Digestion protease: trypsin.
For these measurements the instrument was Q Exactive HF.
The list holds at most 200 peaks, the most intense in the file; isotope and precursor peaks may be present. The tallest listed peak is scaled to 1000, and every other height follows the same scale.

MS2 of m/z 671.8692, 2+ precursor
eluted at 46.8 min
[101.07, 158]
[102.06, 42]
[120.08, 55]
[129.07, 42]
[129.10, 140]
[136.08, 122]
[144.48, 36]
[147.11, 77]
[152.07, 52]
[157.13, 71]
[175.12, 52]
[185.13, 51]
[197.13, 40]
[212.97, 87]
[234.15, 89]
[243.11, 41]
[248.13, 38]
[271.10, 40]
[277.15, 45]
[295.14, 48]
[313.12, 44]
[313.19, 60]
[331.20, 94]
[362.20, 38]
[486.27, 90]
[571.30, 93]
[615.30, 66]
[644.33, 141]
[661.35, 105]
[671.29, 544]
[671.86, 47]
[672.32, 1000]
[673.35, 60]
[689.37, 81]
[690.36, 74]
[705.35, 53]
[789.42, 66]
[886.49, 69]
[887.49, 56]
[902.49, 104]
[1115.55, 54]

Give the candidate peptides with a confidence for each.
  ALQQLQGELQSK - very high

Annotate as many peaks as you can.
101.07: imm. Q, 644.33: y6-NH3, 129.10: y1-H2O, 661.35: y6, 902.49: y8, 571.30: y10-NH3++, 234.15: y2, 147.11: y1, 157.13: a2, 789.42: y7, 313.19: b3, 185.13: b2, 102.06: imm. E, 362.20: y3

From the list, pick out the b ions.
b2 and b3.